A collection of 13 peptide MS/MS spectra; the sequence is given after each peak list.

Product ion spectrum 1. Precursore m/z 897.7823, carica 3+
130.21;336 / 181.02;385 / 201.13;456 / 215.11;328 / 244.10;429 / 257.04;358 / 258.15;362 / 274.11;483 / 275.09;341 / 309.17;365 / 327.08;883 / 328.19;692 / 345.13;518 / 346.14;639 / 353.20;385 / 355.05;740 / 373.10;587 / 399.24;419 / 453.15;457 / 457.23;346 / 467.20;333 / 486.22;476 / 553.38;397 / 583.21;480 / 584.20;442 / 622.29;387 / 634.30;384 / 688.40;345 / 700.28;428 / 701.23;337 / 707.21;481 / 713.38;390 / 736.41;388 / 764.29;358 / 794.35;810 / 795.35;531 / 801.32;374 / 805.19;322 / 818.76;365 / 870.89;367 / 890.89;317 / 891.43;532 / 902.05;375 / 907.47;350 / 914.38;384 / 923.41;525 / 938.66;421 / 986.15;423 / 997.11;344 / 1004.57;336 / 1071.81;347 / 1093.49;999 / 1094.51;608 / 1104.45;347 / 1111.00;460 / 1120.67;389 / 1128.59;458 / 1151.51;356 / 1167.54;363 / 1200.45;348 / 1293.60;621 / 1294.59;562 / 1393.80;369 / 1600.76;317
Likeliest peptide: ESGVIDVFPM(ox)HAVTVGEIATEFAQK, 0.99
Calculated mass: 2690.3262 Da | Source protein: Methionine synthase (Tery_1073, Q116Y2) | Residues: 1058-1082 | Organism: Trichodesmium erythraeum | Order not fixed by the main ion series: E1-G3, D6-V7, P9-M10, H11-V13, T14-V15, G16-E17, A19-T20, E21-F22, Q24-K25
Fragment assignments: 274.11 -> b3+, 275.09 -> y2+, 346.14 -> y3+, 373.10 -> b4+, 486.22 -> b5+, 583.21 -> b6-H2O+ or y16+++, 622.29 -> y5+, 700.28 -> b7+, 794.35 -> y7+, 795.35 -> y7+ iso1, 801.32 -> y15++, 907.47 -> y8+, 923.41 -> y17++, 1093.49 -> y10+, 1094.51 -> y10+ iso1, 1293.60 -> y12+, 1294.59 -> y12+ iso1, 1600.76 -> y15+

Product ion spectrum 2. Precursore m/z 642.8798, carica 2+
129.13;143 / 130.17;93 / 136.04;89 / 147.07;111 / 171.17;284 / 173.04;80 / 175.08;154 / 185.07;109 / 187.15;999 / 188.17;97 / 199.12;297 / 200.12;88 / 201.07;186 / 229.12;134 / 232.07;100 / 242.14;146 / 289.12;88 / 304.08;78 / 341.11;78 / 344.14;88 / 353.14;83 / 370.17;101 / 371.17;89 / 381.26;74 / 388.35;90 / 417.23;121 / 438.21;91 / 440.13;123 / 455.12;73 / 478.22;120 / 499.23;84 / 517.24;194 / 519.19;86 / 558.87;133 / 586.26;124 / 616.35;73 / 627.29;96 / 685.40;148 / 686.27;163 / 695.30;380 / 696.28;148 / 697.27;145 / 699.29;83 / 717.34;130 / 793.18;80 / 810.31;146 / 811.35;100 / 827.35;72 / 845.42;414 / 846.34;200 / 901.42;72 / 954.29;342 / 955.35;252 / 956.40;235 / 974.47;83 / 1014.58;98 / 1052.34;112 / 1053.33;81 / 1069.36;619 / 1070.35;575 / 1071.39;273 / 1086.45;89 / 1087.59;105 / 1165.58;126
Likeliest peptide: VVLQGATVEQIK, 0.99
Calculated mass: 1283.7449 Da | Source protein: Uncharacterized protein (Tery_3349, Q10Z73) | Residues: 91-102 | Organism: Trichodesmium erythraeum | Order not fixed by the main ion series: L3-Q4, G5-A6, Q10-I11
Fragment assignments: 129.13 -> y1-H2O+, 147.07 -> y1+, 171.17 -> a2+, 199.12 -> b2+, 242.14 -> y2-H2O+, 370.17 -> y3-H2O+, 388.35 -> y3+, 440.13 -> b4+, 499.23 -> y4-H2O+, 517.24 -> y4+, 616.35 -> y5+, 699.29 -> y6-H2O+, 717.34 -> y6+, 827.35 -> y8-H2O+, 845.42 -> y8+, 846.34 -> y8+ iso1, 1086.45 -> y10+

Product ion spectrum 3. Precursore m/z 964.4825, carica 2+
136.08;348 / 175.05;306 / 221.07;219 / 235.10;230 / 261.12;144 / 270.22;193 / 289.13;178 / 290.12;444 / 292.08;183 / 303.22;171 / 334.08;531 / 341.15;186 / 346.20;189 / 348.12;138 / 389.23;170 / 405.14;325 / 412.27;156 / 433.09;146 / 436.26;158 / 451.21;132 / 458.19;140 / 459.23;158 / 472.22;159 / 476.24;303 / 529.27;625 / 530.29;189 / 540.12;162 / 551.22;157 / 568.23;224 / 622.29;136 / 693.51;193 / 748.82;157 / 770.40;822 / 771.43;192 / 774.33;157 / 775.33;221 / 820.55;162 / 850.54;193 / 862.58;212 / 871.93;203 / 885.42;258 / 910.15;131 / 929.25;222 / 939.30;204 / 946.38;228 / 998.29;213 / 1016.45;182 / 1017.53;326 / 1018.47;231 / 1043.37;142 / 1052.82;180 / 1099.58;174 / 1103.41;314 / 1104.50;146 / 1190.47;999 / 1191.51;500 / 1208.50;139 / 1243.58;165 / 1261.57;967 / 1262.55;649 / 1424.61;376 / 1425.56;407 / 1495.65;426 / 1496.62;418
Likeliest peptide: YGLVAYASSMDQIGPLSR, 0.99
Calculated mass: 1926.9509 Da | Source protein: Glutamyl-tRNA(Gln) amidotransferase subunit A (gatA, Q113L8) | Residues: 197-214 | Organism: Trichodesmium erythraeum | Order not fixed by the main ion series: Y1-G2, Q12-I13, P15-S17
Fragment assignments: 175.05 -> y1+, 221.07 -> b2+, 334.08 -> b3+, 405.14 -> a4+, 433.09 -> b4+, 472.22 -> y4+, 476.24 -> a5+, 529.27 -> y5+, 530.29 -> y5+ iso1, 622.29 -> y12-H2O++, 748.82 -> y14++, 770.40 -> y7+, 771.43 -> y7+ iso1, 885.42 -> y8+, 1016.45 -> y9+, 1043.37 -> b10+, 1103.41 -> y10+, 1104.50 -> y10+ iso1, 1190.47 -> y11+, 1191.51 -> y11+ iso1, 1243.58 -> y12-H2O+, 1261.57 -> y12+, 1262.55 -> y12+ iso1, 1424.61 -> y13+, 1425.56 -> y13+ iso1, 1495.65 -> y14+, 1496.62 -> y14+ iso1

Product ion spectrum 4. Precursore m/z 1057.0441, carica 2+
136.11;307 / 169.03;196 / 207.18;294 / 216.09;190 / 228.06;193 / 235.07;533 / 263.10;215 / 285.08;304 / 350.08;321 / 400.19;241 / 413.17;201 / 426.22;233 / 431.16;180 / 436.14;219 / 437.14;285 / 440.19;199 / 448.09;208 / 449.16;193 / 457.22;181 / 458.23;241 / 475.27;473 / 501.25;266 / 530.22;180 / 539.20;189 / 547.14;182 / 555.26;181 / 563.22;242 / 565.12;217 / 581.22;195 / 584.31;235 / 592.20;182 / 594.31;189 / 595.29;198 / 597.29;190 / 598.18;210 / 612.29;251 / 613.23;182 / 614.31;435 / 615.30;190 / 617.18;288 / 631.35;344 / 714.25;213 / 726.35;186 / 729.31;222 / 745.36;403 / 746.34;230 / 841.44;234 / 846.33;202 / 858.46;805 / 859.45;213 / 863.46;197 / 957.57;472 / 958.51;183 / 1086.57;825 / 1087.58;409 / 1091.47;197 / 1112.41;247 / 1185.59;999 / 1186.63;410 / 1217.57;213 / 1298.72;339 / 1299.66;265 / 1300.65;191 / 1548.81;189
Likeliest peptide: YADSQSYLVEVLNGVQTVK, 0.99
Calculated mass: 2112.0739 Da | Source protein: Cyclic nucleotide-regulated ABC bacteriocin/lantibiotic exporters (Tery_1352, Q116A9) | Residues: 614-632 | Organism: Trichodesmium erythraeum | Order not fixed by the main ion series: Y1-A2, S6-Y7, G14-V15, Q16-K19
Fragment assignments: 207.18 -> a2+, 228.06 -> y2-H2O+, 235.07 -> b2+, 350.08 -> b3+, 437.14 -> b4+, 457.22 -> y4-H2O+, 458.23 -> y4-NH3+, 475.27 -> y4+, 547.14 -> b5-H2O+, 565.12 -> b5+, 584.31 -> y11-H2O++, 614.31 -> y6-NH3+, 615.30 -> y6-NH3+ iso1, 631.35 -> y6+, 745.36 -> y7+, 746.34 -> y7+ iso1, 841.44 -> y8-NH3+, 858.46 -> y8+, 859.45 -> y8+ iso1, 957.57 -> y9+, 958.51 -> y9+ iso1, 1086.57 -> y10+, 1087.58 -> y10+ iso1, 1185.59 -> y11+, 1186.63 -> y11+ iso1, 1298.72 -> y12+, 1299.66 -> y12+ iso1, 1548.81 -> y14+

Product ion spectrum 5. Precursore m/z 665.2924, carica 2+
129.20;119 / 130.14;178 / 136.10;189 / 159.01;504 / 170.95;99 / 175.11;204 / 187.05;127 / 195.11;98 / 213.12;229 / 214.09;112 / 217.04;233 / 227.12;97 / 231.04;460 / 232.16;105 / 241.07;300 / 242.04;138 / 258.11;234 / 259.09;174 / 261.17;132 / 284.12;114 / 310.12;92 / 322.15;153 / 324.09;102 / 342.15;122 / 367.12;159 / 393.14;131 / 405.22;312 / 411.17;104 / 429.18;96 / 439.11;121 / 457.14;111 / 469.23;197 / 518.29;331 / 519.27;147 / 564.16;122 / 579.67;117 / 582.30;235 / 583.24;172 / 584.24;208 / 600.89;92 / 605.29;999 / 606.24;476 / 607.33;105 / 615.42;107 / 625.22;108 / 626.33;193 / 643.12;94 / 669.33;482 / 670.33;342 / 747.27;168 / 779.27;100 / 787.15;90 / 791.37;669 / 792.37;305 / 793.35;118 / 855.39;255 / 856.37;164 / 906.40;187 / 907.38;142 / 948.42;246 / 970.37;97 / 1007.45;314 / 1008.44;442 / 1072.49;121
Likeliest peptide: EETDWSLFM(ox)R, 0.99
Calculated mass: 1328.5707 Da | Source protein: Peptide methionine sulfoxide reductase MsrB (msrB, Q10XE3) | Residues: 82-91 | Organism: Trichodesmium erythraeum | Order not fixed by the main ion series: none
Fragment assignments: 159.01 -> immonium W, 175.11 -> y1+, 231.04 -> a2+, 241.07 -> b2-H2O+, 259.09 -> b2+, 322.15 -> y2+, 342.15 -> b3-H2O+, 457.14 -> b4-H2O+, 469.23 -> y3+, 582.30 -> y4+, 600.89 -> y9++, 669.33 -> y5+, 855.39 -> y6+, 856.37 -> y6+ iso1, 970.37 -> y7+, 1008.44 -> b8+

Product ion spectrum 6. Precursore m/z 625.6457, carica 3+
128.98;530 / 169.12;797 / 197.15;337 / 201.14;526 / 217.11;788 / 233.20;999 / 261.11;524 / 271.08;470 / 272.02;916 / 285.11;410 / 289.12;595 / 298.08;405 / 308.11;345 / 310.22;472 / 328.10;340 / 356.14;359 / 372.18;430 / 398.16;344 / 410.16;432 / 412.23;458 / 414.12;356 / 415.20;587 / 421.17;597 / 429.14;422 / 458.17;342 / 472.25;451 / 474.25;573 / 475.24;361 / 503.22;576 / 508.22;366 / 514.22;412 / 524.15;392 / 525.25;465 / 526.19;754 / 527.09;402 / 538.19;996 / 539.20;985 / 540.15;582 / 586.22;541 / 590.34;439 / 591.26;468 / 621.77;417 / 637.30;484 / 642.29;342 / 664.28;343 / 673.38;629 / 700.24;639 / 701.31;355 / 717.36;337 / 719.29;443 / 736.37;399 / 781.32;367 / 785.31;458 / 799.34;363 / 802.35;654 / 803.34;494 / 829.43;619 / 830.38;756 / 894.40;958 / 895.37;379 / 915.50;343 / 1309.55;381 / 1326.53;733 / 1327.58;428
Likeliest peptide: LFC(cam)KPAENIEFHQNK, 0.99
Calculated mass: 1873.9145 Da | Source protein: Lysozyme (Tery_3633, Q10YH6) | Residues: 73-87 | Organism: Trichodesmium erythraeum | Order not fixed by the main ion series: L1-C3, P5-A6, E7-N8, H12-K15
Fragment assignments: 233.20 -> a2+, 261.11 -> y2+ or b2+, 421.17 -> b3+, 458.17 -> y7++, 508.22 -> y4-H2O+, 526.19 -> y4+, 664.28 -> y11++, 673.38 -> y5+, 717.36 -> b6+, 802.35 -> y6+, 915.50 -> y7+, 1326.53 -> y11+, 1327.58 -> y11+ iso1

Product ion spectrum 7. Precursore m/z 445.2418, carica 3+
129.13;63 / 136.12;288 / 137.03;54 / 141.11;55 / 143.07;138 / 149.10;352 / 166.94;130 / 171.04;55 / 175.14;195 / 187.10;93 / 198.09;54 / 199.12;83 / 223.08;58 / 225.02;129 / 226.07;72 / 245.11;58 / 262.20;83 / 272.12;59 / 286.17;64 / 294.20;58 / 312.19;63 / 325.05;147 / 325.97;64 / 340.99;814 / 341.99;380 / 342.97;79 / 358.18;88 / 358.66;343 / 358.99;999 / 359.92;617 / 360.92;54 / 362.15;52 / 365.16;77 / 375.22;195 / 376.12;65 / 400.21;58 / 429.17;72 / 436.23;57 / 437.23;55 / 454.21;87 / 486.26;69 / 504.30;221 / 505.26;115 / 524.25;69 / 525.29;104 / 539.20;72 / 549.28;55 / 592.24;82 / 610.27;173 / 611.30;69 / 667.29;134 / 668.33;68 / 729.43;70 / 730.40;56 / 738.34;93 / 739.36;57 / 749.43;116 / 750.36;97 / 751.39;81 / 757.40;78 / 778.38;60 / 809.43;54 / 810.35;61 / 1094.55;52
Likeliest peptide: AAPTLAAAYEISR, 0.99
Calculated mass: 1332.7038 Da | Source protein: DUF561 domain-containing protein (Tery_4571, Q10W27) | Residues: 173-185 | Organism: Trichodesmium erythraeum | Order not fixed by the main ion series: none
Fragment assignments: 136.12 -> immonium Y, 143.07 -> b2+, 175.14 -> y1+, 245.11 -> y2-NH3+, 262.20 -> y2+, 340.99 -> b4+, 358.18 -> y3-NH3+, 375.22 -> y3+, 376.12 -> y3+ iso1, 436.23 -> b5-H2O+, 454.21 -> b5+, 486.26 -> y4-H2O+, 504.30 -> y4+, 525.29 -> b6+, 667.29 -> y5+, 668.33 -> y5+ iso1, 738.34 -> y6+, 739.36 -> y6+ iso1, 809.43 -> y7+, 1094.55 -> y10+

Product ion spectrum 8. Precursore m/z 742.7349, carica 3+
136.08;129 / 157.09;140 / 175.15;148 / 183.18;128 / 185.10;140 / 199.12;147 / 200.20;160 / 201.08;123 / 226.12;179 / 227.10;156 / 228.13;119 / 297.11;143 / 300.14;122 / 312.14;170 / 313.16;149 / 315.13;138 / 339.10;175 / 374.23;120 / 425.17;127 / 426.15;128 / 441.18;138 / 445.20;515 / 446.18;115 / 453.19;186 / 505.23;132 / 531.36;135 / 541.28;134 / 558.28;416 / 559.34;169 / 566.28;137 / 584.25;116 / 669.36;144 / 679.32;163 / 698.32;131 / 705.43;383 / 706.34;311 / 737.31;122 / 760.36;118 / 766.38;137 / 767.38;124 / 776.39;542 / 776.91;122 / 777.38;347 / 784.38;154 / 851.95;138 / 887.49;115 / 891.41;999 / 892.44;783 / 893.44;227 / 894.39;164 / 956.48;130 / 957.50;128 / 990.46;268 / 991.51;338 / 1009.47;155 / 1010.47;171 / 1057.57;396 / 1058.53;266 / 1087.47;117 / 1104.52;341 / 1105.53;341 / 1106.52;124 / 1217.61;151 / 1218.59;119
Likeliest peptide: LAGGSPTISPQLNVDAFLAQAR, 0.99
Calculated mass: 2225.1804 Da | Source protein: Peptidase M48, Ste24p (Tery_1907, Q114B2) | Residues: 203-224 | Organism: Trichodesmium erythraeum | Order not fixed by the main ion series: L1-A2, G3-T7, I8-S9, P10-Q11, Q20-A21
Fragment assignments: 157.09 -> a2+ or y1-H2O+, 175.15 -> y1+, 185.10 -> b2+, 374.23 -> y3+, 445.20 -> y4+, 446.18 -> y4+ iso1, 505.23 -> b11++, 541.28 -> y5-NH3+, 558.28 -> y5+, 559.34 -> y5+ iso1, 566.28 -> b7-H2O+, 584.25 -> b7+, 669.36 -> a8+, 679.32 -> b8-H2O+, 705.43 -> y6+, 766.38 -> b9-H2O+, 776.39 -> y7+, 784.38 -> b9+, 891.41 -> y8+, 990.46 -> y9+, 991.51 -> b20++ or b11-H2O+, 1009.47 -> b11+, 1087.47 -> y10-NH3+, 1104.52 -> y10+, 1217.61 -> y11+, 1218.59 -> y11+ iso1

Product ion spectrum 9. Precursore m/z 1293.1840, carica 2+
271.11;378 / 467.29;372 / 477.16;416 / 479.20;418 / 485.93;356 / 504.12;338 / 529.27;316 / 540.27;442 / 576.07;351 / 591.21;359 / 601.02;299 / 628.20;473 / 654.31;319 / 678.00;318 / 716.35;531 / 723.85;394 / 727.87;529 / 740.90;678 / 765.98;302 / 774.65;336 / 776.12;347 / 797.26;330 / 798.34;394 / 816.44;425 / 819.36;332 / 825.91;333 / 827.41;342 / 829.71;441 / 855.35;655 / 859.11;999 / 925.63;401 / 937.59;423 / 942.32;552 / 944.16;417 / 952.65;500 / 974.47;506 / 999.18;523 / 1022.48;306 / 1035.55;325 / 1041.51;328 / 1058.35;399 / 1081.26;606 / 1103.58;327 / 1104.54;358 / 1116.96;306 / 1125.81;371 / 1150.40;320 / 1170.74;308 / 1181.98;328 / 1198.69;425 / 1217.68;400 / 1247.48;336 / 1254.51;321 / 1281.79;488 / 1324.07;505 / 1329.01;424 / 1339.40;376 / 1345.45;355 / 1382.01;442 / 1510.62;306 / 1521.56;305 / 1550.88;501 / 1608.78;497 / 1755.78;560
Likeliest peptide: DASLIQARPEGIEGIGFVGEVSNVK, 0.90
Calculated mass: 2584.3497 Da | Source protein: Acetylglutamate kinase (argB, Q116Q9) | Residues: 134-158 | Organism: Trichodesmium erythraeum | Order not fixed by the main ion series: D1-Q6, P9-I15, G16-K25
Fragment assignments: 628.20 -> b6+, 855.35 -> b8+, 944.16 -> y18++, 1035.55 -> y10+, 1550.88 -> b15+

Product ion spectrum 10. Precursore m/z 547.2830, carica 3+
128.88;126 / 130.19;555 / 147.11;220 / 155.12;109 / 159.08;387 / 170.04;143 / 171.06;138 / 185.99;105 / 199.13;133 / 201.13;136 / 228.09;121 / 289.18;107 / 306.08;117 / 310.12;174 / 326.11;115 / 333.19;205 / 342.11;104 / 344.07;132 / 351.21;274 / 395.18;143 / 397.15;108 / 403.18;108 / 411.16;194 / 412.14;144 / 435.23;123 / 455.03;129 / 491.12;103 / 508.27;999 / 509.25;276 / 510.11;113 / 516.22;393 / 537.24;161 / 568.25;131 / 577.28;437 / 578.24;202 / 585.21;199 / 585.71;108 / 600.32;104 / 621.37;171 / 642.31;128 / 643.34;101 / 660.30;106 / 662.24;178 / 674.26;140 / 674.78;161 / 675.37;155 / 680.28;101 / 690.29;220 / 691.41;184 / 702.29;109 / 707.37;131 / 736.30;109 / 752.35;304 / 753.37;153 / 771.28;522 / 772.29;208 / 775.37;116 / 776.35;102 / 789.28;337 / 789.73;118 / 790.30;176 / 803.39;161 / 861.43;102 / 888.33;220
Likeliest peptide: DRPFWSVMIPTYK, 0.99
Calculated mass: 1638.8228 Da | Source protein: Methyltransferase type 11 (Tery_3753, Q10Y69) | Residues: 1202-1214 | Organism: Trichodesmium erythraeum | Order not fixed by the main ion series: D1-F4
Fragment assignments: 147.11 -> y1+, 159.08 -> immonium W, 310.12 -> y2+, 395.18 -> b6++, 411.16 -> y3+, 508.27 -> y4+, 509.25 -> y4+ iso1, 516.22 -> b4+, 621.37 -> y5+, 674.26 -> a5+, 702.29 -> b5+, 752.35 -> y6+, 753.37 -> y6+ iso1, 771.28 -> b6-H2O+, 772.29 -> b6-H2O+ iso1, 789.28 -> b6+, 888.33 -> b7+

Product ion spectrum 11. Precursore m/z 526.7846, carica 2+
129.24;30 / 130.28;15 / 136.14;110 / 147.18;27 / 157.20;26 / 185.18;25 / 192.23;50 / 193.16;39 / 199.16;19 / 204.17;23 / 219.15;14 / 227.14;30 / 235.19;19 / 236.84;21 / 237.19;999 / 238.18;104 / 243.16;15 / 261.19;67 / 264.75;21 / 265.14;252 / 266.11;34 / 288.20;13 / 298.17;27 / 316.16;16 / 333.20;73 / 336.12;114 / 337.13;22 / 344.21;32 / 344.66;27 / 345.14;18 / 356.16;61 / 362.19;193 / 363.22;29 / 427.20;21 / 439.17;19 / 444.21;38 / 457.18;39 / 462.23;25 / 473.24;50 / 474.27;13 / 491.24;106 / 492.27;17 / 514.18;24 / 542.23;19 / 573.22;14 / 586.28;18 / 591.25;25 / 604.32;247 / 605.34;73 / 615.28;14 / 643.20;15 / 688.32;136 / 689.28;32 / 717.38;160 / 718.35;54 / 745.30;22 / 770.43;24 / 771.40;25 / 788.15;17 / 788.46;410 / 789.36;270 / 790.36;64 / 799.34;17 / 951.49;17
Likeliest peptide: TYAIIETGGK, 0.99
Calculated mass: 1051.5550 Da | Source protein: Large ribosomal subunit protein bL21 (rplU, Q10ZG6) | Residues: 2-11 | Organism: Trichodesmium erythraeum | Order not fixed by the main ion series: T1-Y2
Fragment assignments: 136.14 -> immonium Y, 147.18 -> y1+, 204.17 -> y2+, 237.19 -> a2+, 261.19 -> y3+, 265.14 -> b2+, 336.12 -> b3+, 344.21 -> y4-H2O+, 362.19 -> y4+, 363.22 -> y4+ iso1, 473.24 -> y5-H2O+, 491.24 -> y5+, 492.27 -> y5+ iso1, 604.32 -> y6+, 605.34 -> y6+ iso1, 717.38 -> y7+, 718.35 -> y7+ iso1, 770.43 -> y8-H2O+, 771.40 -> y8-NH3+, 788.46 -> y8+, 789.36 -> y8+ iso1

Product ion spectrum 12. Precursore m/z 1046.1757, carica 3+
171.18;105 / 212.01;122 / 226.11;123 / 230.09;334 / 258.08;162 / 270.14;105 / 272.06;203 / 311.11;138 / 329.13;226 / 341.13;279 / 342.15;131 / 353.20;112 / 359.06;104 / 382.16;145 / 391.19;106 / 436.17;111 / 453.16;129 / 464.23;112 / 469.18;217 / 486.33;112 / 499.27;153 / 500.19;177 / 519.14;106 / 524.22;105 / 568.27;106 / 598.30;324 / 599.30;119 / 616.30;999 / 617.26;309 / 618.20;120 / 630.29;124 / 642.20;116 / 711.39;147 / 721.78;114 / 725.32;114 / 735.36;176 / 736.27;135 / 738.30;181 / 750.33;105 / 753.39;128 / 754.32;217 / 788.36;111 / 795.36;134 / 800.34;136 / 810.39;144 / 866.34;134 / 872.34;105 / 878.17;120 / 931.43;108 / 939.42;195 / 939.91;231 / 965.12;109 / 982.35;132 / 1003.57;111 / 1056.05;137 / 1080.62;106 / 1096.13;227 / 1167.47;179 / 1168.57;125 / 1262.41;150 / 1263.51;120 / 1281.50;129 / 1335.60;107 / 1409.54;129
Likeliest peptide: GLTQVMSAVTLGTPGDAQELADDLHPQDEK, 0.90
Calculated mass: 3135.5030 Da | Source protein: Polyribonucleotide nucleotidyltransferase (pnp, Q115K2) | Residues: 355-384 | Organism: Trichodesmium erythraeum | Order not fixed by the main ion series: G1-L2, Q4-V5, S7-A8, V9-T13, P14-A17, E19-L20, A21-D23, D28-K30
Fragment assignments: 171.18 -> b2+, 258.08 -> y2-H2O+, 272.06 -> b3+, 382.16 -> b4-H2O+, 391.19 -> y3+, 499.27 -> b5+, 519.14 -> y4+, 598.30 -> y5-H2O+, 599.30 -> y5-H2O+ iso1, 616.30 -> y5+, 617.26 -> y5+ iso1, 630.29 -> b6+, 735.36 -> y6-H2O+, 753.39 -> y6+, 788.36 -> b8+, 800.34 -> b17++, 866.34 -> y7+, 939.91 -> y17++, 1167.47 -> y10+, 1168.57 -> y10+ iso1, 1409.54 -> y12+

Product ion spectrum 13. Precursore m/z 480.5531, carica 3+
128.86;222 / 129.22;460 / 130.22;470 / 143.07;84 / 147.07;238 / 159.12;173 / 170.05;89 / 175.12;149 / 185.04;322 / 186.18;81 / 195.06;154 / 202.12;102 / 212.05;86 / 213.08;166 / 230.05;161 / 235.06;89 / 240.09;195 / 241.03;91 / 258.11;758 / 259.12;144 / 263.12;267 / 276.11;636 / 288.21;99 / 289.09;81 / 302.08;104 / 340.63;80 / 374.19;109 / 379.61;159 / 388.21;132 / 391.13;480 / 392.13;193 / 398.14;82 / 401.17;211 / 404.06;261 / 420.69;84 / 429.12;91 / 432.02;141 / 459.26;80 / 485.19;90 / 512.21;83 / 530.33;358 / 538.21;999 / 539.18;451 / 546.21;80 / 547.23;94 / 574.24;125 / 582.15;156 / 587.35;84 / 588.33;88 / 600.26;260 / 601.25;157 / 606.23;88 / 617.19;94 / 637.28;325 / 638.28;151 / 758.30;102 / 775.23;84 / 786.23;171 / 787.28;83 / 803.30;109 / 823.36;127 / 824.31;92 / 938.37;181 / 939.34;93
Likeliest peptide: DNSGKDWVFDEK, 0.99
Calculated mass: 1438.6365 Da | Source protein: DNA-directed RNA polymerase subunit beta (rpoB, Q110H1) | Residues: 914-925 | Organism: Trichodesmium erythraeum | Order not fixed by the main ion series: D1-N2, S3-K5
Fragment assignments: 147.07 -> y1+, 159.12 -> immonium W, 202.12 -> a2+, 212.05 -> b2-H2O+, 230.05 -> b2+, 258.11 -> y2-H2O+, 276.11 -> y2+, 374.19 -> b4+ or y3-NH3+, 391.13 -> y3+, 485.19 -> b5-NH3+, 538.21 -> y4+, 539.18 -> y4+ iso1, 606.23 -> y10++, 617.19 -> b6+, 637.28 -> y5+, 638.28 -> y5+ iso1, 803.30 -> b7+, 823.36 -> y6+, 938.37 -> y7+, 939.34 -> y7+ iso1

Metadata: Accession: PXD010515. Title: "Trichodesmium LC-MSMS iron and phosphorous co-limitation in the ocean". Taxon: Trichodesmium erythraeum IMS101. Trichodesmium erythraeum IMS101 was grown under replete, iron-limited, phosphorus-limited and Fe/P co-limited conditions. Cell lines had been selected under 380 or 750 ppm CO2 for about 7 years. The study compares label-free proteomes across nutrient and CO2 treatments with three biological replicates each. Conditions of this sample: strain: IMS101. The enzyme used for digestion was trypsin. Acquisition instrument: Orbitrap Fusion. Expect fragment mass errors of up to 0.5 m/z.